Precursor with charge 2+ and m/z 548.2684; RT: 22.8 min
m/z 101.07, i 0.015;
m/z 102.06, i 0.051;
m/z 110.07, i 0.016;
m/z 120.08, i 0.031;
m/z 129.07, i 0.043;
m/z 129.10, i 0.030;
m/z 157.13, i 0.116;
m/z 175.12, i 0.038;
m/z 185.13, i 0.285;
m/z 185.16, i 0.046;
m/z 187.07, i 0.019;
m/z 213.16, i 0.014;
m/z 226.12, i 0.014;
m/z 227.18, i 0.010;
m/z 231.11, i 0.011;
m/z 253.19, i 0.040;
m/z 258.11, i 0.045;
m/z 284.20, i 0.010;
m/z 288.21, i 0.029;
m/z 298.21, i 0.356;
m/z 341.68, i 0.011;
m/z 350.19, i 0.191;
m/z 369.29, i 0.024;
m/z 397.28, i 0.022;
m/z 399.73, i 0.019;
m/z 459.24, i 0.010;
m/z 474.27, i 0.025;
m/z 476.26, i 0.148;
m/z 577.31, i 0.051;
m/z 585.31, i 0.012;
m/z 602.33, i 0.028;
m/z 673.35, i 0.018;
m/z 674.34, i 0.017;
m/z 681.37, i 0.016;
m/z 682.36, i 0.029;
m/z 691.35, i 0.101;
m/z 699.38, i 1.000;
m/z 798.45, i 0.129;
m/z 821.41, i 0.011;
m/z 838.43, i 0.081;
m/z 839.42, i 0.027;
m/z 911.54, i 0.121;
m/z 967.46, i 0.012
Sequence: AGEFNTPFGR
Estimated confidence: confident
Intensity explained: 19%; Cleavages seen: 6 of 9; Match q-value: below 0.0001; Source protein: Site-specific DNA-methyltransferase (adenine-specific) (DEACI_0896, A0A8S0WLY5); Residues: 143-152; Protein's organism: Acididesulfobacillus acetoxydans; Measured neutral mass: 1094.522 Da; Order taken from the database: A1-G2, P7-G9
Peak labels: 175.12 y1 | 476.26 y4 | 577.31 y5 | 691.35 y6 | 838.43 y7 | 129.07 b2 | 258.11 b3 | 459.24 y4-NH3 | 673.35 y6-H2O | 821.41 y7-NH3 | 101.07 a2 | 102.06 imm. E | 120.08 imm. F
Probable second peptide in the scan: ALLVPQGELR/2 at m/z 548.33, with 185.13 b2 | 288.21 y2 | 298.21 b3 | 397.28 b4 | 474.27 y4 | 602.33 y5 | 699.38 y6 | 798.45 y7 | 911.54 y8

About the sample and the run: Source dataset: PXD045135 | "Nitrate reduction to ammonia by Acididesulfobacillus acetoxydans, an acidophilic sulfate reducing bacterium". The sample derives from Acididesulfobacillus acetoxydans. The sample: strain: DSM 29876; material: cells; medium: anoxic basal medium with glycerol and yeast extract; time: mid-exponential phase; treatment: nitrate as electron acceptor (20 mM nitrate). Peptides were produced with trypsin as the protease. Acquisition details: instrument Orbitrap Exploris 480, fragmentation HCD.